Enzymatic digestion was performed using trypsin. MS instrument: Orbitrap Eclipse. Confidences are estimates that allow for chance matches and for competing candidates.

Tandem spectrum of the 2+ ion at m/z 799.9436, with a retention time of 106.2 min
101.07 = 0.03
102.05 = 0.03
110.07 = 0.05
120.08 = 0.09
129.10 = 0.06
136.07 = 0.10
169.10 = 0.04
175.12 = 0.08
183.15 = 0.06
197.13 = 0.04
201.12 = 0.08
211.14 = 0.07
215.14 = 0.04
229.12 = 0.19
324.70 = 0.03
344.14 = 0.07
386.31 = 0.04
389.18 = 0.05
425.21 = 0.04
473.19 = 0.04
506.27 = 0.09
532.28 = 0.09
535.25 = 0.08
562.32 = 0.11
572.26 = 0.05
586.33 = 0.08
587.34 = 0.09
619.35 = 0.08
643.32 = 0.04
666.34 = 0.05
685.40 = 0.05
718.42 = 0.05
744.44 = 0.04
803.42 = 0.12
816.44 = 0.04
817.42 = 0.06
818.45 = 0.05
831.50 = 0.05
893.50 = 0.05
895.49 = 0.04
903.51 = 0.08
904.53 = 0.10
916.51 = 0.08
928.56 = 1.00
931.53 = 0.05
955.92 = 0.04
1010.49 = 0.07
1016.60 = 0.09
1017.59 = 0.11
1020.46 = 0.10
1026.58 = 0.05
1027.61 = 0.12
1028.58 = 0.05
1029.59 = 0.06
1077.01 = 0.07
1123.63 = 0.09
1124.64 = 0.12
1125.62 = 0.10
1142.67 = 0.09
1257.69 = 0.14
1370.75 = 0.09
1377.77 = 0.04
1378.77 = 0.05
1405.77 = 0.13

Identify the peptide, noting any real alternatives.
VEIDDVPLVLSPFR 99%

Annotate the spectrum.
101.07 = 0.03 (?)
102.05 = 0.03 (imm. E)
110.07 = 0.05 (?)
120.08 = 0.09 (imm. F)
129.10 = 0.06 (?)
136.07 = 0.10 (?)
169.10 = 0.04 (?)
175.12 = 0.08 (y1)
183.15 = 0.06 (int PL-CO)
197.13 = 0.04 (int VP)
201.12 = 0.08 (a2)
211.14 = 0.07 (int PL)
215.14 = 0.04 (?)
229.12 = 0.19 (b2)
324.70 = 0.03 (?)
344.14 = 0.07 (int IDD)
386.31 = 0.04 (?)
389.18 = 0.05 (?)
425.21 = 0.04 (?)
473.19 = 0.04 (int EIDD)
506.27 = 0.09 (y4)
532.28 = 0.09 (?)
535.25 = 0.08 (?)
562.32 = 0.11 (?)
572.26 = 0.05 (b5)
586.33 = 0.08 (?)
587.34 = 0.09 (?)
619.35 = 0.08 (y5)
643.32 = 0.04 (?)
666.34 = 0.05 (?)
685.40 = 0.05 (?)
718.42 = 0.05 (y6)
744.44 = 0.04 (?)
803.42 = 0.12 (?)
816.44 = 0.04 (?)
817.42 = 0.06 (?)
818.45 = 0.05 (?)
831.50 = 0.05 (y7)
893.50 = 0.05 (?)
895.49 = 0.04 (?)
903.51 = 0.08 (?)
904.53 = 0.10 (?)
916.51 = 0.08 (?)
928.56 = 1.00 (y8)
931.53 = 0.05 (?)
955.92 = 0.04 (?)
1010.49 = 0.07 (?)
1016.60 = 0.09 (?)
1017.59 = 0.11 (?)
1020.46 = 0.10 (?)
1026.58 = 0.05 (?)
1027.61 = 0.12 (y9)
1028.58 = 0.05 (?)
1029.59 = 0.06 (?)
1077.01 = 0.07 (?)
1123.63 = 0.09 (?)
1124.64 = 0.12 (y10-H2O)
1125.62 = 0.10 (y10-NH3)
1142.67 = 0.09 (y10)
1257.69 = 0.14 (y11)
1370.75 = 0.09 (y12)
1377.77 = 0.04 (?)
1378.77 = 0.05 (?)
1405.77 = 0.13 (?)

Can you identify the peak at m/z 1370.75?
Identity of m/z 1370.75: y12 - the last 12 residues (IDDVPLVLSPFR), charge 1+.

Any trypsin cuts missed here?
Missed sites: 0.